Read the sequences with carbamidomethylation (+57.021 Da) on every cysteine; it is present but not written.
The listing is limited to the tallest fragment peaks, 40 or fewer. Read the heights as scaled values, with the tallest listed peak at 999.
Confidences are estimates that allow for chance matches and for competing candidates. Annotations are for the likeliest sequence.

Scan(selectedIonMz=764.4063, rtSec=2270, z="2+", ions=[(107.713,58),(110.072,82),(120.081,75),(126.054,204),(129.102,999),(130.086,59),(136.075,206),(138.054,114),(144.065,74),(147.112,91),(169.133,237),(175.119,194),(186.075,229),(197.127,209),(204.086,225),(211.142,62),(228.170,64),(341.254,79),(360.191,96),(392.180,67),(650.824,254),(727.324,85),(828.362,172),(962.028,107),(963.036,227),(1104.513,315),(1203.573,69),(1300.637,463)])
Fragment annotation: 147.112 [y(1)]; 727.324 [y(7)]; 828.362 [y(8)]; 1104.513 [y(10)]; 1203.573 [y(11)]; 1300.637 [y(12)]; 650.824 [y(12)++]; 228.170 [b(2)]; 129.102 [y(1)-H2O]; 130.086 [y(1)-NH3]; 211.142 [b(2)-NH3]; 360.191 [PVY internal]; 136.075 [Imm-Y]
Best candidate: KVPVYITSESYGGK (prob. 0.90)
Modified residues: none
Monoisotopic mass: 1526.7981 Da
Mass error: -0.0 ppm
Intensity explained: 57%
Backbone bonds with an ion: 6 of 13
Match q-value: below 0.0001
Residues the ladder does not order: K1-V2, Y5-I6, S8-G13

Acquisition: The sample is from Nasonia vitripennis. Peptides were generated by digestion with trypsin. The data come from Q Exactive HF.